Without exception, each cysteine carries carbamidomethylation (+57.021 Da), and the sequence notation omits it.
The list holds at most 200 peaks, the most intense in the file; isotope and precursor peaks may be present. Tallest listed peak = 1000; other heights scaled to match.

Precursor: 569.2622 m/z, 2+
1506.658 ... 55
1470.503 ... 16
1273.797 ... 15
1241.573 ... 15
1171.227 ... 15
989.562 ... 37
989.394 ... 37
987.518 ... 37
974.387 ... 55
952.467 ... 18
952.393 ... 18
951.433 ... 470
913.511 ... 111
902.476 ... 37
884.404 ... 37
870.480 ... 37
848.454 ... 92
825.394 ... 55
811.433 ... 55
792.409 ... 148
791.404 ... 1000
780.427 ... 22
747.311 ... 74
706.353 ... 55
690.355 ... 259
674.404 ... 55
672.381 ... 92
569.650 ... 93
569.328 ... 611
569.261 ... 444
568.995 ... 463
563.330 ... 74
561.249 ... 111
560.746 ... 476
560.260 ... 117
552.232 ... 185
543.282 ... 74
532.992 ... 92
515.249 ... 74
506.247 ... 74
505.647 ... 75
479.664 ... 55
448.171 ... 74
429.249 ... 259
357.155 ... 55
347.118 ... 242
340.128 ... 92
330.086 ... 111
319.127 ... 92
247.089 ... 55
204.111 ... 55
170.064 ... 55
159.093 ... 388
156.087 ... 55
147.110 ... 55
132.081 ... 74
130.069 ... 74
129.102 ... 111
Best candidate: WCTFNPNAK
Match confidence: firm, 99%
Not ruled out: none close
Modifications: only the fixed ones
Theoretical neutral mass: 1136.5073 Da
Explained intensity: 56%
Observed mass: 1136.510 Da
Residues the ladder does not order: P6-A8
Labelled peaks:
mz,ion
791.40,y7
560.75,p-NH3²⁺
951.43,y8
569.26,p²⁺
159.09,W immonium
429.25,y4
690.36,y6
347.12,b2
792.41,y7 isotope
560.26,p-H2O²⁺
129.10,y1-H2O
561.25,p-NH3²⁺ isotope
319.13,a2
448.17,b3
543.28,y5
147.11,y1
974.39,b8-NH3

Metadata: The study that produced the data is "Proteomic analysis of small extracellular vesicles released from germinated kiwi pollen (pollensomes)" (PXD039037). Taxon: Actinidia chinensis. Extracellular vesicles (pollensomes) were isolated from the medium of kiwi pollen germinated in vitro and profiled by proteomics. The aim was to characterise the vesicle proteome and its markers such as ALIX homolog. Experimental condition: material: extracellular vesicles from pollen; treatment: germinated pollen; medium: germination medium (10% sucrose, boric acid, calcium nitrate). The peptides come from proteins digested with trypsin. Tandem mass spectra were obtained on TripleTOF 6600.